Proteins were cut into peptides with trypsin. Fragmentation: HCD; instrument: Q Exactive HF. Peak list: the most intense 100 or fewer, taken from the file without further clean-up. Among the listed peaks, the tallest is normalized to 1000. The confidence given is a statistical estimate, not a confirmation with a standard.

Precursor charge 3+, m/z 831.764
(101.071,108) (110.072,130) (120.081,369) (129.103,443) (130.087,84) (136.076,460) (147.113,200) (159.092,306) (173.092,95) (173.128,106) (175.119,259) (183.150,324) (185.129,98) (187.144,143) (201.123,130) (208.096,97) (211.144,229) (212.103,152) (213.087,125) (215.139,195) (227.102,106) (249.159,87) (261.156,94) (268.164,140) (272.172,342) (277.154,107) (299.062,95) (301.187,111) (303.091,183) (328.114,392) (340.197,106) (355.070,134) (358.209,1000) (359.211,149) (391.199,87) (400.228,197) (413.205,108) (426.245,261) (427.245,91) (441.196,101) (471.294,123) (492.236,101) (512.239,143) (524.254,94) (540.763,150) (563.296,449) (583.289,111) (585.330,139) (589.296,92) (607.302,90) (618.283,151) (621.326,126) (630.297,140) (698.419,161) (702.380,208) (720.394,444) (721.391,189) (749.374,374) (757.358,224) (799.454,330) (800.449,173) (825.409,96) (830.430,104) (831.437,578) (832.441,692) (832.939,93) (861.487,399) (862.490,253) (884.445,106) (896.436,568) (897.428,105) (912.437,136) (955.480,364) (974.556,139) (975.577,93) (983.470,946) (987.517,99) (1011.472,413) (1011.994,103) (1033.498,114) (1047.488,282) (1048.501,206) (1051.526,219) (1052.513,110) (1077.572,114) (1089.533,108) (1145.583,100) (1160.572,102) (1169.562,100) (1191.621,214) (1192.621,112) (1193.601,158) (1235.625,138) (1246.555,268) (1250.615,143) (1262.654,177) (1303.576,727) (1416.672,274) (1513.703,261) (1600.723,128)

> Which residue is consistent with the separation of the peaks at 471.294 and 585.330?
The step is 114.036; asparagine (N) has residue mass 114.043 and matches it.

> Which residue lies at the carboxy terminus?
That is lysine (K).

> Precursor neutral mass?
Result 2492.270 Da; calc: (m/z − 1.00728) × 3.

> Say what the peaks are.
y1 = 147.11, y2 = 261.16, y3 = 358.21, y4 = 471.29, y5 = 585.33, y6 = 698.42, y7 = 861.49, y8 = 974.56, y9 = 1077.57, y10 = 1191.62, y11 = 1262.65, y18++ = 987.52, b5 = 621.33, b6 = 720.39, b9 = 1047.49, b9++ = 524.25, b10 = 1160.57, b18++ = 1011.99, y1-H2O = 129.10, y1-NH3 = 130.09, y3-H2O = 340.20, b6-H2O = 702.38, b11-H2O++ = 607.30, PDD internal = 328.11, YLN internal = 391.20, TVPD internal = 413.21, PDDI internal = 441.20, PDDIA internal = 512.24, imm Y = 136.08, y3 13C = 359.21, b6 13C = 721.39, y7 13C = 862.49, y10 13C = 1192.62

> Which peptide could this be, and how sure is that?
YDKLTVPDDIAANCIYLNIPNK, probability 0.99

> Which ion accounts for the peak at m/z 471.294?
The ion at m/z 471.294 is y4, corresponding to the last 4 residues (IPNK), charge 1+.